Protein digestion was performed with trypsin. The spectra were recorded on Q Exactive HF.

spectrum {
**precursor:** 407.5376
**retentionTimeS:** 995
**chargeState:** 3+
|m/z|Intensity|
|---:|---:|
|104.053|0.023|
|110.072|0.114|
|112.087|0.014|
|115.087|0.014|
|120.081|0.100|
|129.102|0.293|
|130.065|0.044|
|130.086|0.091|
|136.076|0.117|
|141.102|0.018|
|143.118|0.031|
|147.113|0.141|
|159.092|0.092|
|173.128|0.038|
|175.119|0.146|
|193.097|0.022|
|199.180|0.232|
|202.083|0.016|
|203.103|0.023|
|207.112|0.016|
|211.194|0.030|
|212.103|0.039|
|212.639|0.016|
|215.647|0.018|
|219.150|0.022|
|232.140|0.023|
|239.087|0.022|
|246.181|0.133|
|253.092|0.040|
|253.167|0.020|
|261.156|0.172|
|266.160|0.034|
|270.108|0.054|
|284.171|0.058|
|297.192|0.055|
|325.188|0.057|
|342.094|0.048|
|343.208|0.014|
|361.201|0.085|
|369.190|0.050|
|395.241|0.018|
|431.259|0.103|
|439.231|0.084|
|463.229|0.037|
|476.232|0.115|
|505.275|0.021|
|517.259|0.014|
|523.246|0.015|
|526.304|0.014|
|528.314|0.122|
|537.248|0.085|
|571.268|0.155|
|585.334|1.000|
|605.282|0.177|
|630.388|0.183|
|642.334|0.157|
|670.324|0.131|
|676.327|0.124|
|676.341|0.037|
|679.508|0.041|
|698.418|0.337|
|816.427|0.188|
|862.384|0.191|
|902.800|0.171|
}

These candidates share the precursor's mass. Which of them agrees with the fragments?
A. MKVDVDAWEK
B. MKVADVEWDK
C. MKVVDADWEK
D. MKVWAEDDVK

D = MKVWAEDDVK. Ion matches (b and y): 2 for A, 3 for B, 2 for C and 6 for D.

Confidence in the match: 99%
Fragment matches: {"104.053": "imm. M", "129.102": "y1-H2O", "130.086": "y1-NH3", "147.113": "y1", "159.092": "imm. W", "246.181": "y2", "476.232": "y4", "605.282": "y5", "676.327": "y6", "862.384": "y7"}
Looks chimeric with: LLGPGLNK, charge 2, m/z 406.26; its peaks: y2 261.156, y4 431.259, y5 528.314, y6 585.334, y7 698.418